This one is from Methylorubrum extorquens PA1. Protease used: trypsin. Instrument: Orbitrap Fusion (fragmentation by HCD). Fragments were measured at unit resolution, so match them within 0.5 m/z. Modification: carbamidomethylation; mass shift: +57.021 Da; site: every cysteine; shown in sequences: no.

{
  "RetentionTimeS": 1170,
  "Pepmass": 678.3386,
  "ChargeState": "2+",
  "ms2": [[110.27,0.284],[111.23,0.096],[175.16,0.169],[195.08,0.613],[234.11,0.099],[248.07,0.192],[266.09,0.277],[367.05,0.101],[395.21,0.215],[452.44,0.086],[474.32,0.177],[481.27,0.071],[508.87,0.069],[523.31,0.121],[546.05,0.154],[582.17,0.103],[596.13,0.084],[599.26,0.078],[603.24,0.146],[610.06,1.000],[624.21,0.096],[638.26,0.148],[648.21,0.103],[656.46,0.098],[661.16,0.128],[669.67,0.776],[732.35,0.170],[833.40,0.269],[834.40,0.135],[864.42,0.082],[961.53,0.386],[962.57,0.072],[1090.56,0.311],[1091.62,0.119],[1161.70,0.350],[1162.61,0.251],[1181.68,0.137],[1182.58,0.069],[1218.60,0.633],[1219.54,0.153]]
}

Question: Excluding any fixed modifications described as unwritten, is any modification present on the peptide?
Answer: No, none.

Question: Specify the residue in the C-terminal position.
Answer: The residue is arginine (R).

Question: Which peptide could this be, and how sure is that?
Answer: HGAEKTEEWLR 0.99

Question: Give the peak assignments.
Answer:
y1 +R 175.16
y3 +WL 474.32
y4 +E 603.24
y5 +E 732.35
y6 +T 833.40
y7 +K 961.53
y7(2+) 481.27
y8 +E 1090.56
y8(2+) 546.05
y9 +A 1161.70
y10 +G 1218.60
y10(2+) 610.06
b2 +HG 195.08
b3 +A 266.09
b4 +E 395.21
b5 +K 523.31
b6 +T 624.21
b10 1181.68
b3-H2O 248.07
b8-H2O 864.42
y5(2+) or a4 367.05
parent-H2O(2+) 669.67
y6 iso1 834.40
y7 iso1 962.57
y8 iso1 1091.62
y9 iso1 1162.61
b10 iso1 1182.58
y10 iso1 1219.54

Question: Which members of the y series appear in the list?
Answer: y1, y3, y4, y5, y6, y7, y8, y9 and y10.

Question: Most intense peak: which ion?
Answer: At m/z 610.06 the ion is y10(2+), which denotes the last 10 residues (GAEKTEEWLR), charge 2+.

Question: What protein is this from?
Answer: Iron ABC transporter substrate-binding protein (BK022_05470, A0A1S1PBS0), residues 176 to 186; it is shared, with other genes numbering 1.